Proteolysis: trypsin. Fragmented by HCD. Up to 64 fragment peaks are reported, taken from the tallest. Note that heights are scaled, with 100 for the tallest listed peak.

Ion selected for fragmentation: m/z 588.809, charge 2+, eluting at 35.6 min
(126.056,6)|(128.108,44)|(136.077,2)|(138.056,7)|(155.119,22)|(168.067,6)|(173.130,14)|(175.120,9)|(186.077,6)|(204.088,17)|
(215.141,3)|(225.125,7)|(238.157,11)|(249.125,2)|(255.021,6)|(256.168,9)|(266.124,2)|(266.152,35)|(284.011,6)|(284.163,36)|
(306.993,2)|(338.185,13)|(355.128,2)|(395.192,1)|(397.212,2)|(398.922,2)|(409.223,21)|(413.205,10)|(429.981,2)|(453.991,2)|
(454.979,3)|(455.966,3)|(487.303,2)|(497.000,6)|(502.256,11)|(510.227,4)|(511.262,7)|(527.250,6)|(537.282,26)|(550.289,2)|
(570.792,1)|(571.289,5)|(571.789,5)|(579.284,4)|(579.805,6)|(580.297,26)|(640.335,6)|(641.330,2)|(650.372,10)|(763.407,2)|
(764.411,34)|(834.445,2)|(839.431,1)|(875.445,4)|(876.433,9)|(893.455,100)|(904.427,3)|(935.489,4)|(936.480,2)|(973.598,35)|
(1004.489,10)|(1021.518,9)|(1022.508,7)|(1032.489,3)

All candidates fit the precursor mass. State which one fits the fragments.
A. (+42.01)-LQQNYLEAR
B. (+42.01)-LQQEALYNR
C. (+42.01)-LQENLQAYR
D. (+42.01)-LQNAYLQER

C

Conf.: very strong, 99%
Peaks accounted for:
- 128.108: a1
- 136.077: Imm-Y
- 175.120: y1
- 256.168: a2
- 266.152: b2-18
- 284.163: b2
- 338.185: y2
- 395.192: b3-18
- 409.223: y3
- 413.205: b3
- 502.256: y8-18(2+)
- 510.227: b4-17
- 511.262: y8(2+)
- 527.250: b4
- 537.282: y4
- 579.805: prec-18(2+)
- 580.297: prec-17(2+)
- 640.335: b5
- 650.372: y5
- 764.411: y6
- 839.431: b7
- 875.445: y7-18
- 876.433: y7-17
- 893.455: y7
- 1004.489: y8-17
- 1021.518: y8